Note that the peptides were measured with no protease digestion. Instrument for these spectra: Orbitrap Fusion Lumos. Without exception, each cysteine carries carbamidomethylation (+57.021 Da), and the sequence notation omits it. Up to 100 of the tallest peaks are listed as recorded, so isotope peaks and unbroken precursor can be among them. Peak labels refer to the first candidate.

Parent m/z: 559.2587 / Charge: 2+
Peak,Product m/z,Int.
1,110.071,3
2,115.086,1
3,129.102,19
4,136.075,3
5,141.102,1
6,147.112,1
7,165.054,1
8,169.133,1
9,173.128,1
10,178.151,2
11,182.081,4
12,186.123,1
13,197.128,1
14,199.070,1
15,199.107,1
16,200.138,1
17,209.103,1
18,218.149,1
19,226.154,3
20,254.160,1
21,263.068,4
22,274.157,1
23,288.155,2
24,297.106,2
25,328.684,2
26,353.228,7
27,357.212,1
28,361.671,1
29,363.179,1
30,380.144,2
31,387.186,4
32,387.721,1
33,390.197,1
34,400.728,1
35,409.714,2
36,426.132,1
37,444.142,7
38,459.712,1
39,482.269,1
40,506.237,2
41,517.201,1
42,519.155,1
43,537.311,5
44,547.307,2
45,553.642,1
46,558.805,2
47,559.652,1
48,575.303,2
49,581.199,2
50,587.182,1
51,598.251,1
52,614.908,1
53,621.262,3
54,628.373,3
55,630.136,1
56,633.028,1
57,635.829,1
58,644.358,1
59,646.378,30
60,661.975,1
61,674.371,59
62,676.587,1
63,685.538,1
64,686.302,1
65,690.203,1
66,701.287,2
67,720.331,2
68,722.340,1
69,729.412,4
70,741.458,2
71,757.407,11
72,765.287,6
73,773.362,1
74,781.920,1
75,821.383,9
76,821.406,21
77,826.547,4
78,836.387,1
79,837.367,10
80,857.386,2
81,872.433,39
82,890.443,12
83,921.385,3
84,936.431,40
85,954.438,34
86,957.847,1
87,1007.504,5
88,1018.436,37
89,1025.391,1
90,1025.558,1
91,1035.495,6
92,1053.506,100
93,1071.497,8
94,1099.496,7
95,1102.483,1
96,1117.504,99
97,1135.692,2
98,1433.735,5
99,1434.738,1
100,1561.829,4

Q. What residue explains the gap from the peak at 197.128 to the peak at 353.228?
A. The step is 156.100; arginine (R) has residue mass 156.101 and matches it.

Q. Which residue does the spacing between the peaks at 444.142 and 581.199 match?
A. Taking the difference yields 137.057, in agreement with histidine (H), residue mass 137.059.

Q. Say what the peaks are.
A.
ion	m/z
y1 +Y	182.081
y2 +D	297.106
y3 +M[Oxidation]	444.142
y4 +H	581.199
y6 +PS	765.287
y7 +R	921.385
y8 +P	1018.436
b2 +VP	197.128
b3 +R	353.228
b5 +PS	537.311
b6 +H	674.371
b7 +M[Oxidation]	821.406
b8 +D	936.431
y3-CH4SO	380.144
y3-H2O	426.132
y4-CH4SO	517.201
y6-CH4SO	701.287
y7-CH4SO	857.386
y8-CH4SO	954.438
b6-H2O^2+	328.684
b7-CH4SO	757.407
b8-CH4SO	872.433
b8-H2O^2+	459.712
a2	169.133
a6	646.378
precursor	1117.504
int PRPSH	575.303
int PRPSHM[Oxidation]	722.340
imm H	110.071
imm Y	136.075

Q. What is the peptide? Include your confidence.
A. {"VPRPSHM[Oxidation]DY": "99%"}

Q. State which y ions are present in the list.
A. y1, y2, y3, y4, y6, y7 and y8.

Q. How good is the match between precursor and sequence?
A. We calculate m/z 559.2584, so the error is +0.6 ppm.

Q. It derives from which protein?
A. Protein GREB1 (GREB1, Q4ZG55, Homo sapiens), residues 1317 to 1325.

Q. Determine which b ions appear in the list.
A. b2, b3, b5, b6, b7 and b8.